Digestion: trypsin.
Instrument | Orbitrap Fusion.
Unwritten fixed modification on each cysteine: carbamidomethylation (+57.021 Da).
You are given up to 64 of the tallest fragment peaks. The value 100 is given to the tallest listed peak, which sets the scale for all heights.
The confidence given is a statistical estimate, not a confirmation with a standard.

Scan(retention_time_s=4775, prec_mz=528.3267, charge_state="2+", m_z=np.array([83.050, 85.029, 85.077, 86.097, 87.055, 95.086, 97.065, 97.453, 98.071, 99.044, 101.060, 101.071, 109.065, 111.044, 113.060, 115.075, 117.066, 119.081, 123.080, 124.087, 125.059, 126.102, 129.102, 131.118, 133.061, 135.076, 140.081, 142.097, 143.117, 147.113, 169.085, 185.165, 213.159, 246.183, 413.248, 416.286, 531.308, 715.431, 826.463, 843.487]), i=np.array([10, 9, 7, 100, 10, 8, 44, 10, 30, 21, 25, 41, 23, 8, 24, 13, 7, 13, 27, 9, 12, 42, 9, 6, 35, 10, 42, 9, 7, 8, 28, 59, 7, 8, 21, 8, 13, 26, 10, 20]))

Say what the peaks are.
147.113 (y1), 246.183 (y2), 416.286 (y4), 531.308 (y5), 715.431 (y7), 843.487 (y8), 213.159 (b2), 129.102 (y1-H2O), 826.463 (y8-NH3), 413.248 (y8-H2O 2+), 185.165 (a2), 86.097 (Imm-L/I), 101.071 (Imm-Q)

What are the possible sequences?
VLQAIDAVVK (firm, 99%)

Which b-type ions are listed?
b2.

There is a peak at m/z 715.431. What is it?
The ion at m/z 715.431 is y7, corresponding to the last 7 residues (AIDAVVK), charge 1+.

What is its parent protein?
Ubiquitin carboxyl-terminal hydrolase (CHLRE_02g080350v5, A0A2K3E0J5), residues 141 to 150.

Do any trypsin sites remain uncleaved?
No.